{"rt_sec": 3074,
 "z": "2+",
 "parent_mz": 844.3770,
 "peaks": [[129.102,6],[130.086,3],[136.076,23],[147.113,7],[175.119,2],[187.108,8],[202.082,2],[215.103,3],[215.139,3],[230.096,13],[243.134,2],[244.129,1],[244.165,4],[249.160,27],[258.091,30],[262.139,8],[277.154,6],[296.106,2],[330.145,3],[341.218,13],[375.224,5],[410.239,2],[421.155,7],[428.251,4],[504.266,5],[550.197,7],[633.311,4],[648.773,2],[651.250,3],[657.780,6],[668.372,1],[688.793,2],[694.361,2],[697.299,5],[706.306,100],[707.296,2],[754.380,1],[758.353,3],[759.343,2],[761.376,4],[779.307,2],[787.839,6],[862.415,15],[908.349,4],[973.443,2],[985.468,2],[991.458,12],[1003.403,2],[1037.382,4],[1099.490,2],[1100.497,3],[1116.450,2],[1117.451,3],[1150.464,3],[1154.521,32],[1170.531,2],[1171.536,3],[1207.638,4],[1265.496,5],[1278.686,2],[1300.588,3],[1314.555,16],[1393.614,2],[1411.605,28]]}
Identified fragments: y1-H2O 129.102; y1-NH3 130.086; Imm-Y 136.076; y1 147.113; EL-CO internal 215.139; PC[Carbamidomethyl]-CO internal 230.096; EL internal 243.134; y2-H2O 244.129; a2 249.160; PC[Carbamidomethyl] internal 258.091; y2 262.139; b2 277.154; y3 375.224; YPC[Carbamidomethyl] internal 421.155; y4 504.266; PC[Carbamidomethyl]YE internal 550.197; y5 633.311; y10-H2O++ 648.773; y10++ 657.780; b5 697.299; y11++ 706.306; PC[Carbamidomethyl]YETQ internal 779.307; y12++ 787.839; y7 862.415; y8-H2O 973.443; y8 991.458; y9 1154.521; y10 1314.555; y11 1411.605
Putative peptide: LYPC[Carbamidomethyl]YETQEELDK (confidence 0.99)
Backbone bonds with an ion: 11 of 12
Residues whose order the peaks leave open: T7-Q8

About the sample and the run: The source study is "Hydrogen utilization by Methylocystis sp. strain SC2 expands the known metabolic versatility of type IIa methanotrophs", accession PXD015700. The biological material was derived from Methylocystis hydrogenophila. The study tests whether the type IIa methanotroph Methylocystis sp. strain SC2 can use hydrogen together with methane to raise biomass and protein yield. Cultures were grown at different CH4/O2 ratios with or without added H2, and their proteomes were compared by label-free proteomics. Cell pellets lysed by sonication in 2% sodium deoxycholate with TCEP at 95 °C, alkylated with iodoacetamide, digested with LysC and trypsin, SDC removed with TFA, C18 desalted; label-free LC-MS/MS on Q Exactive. Sample conditions: strain: SC2; material: cells. enzyme=trypsin. Acquired on Q Exactive.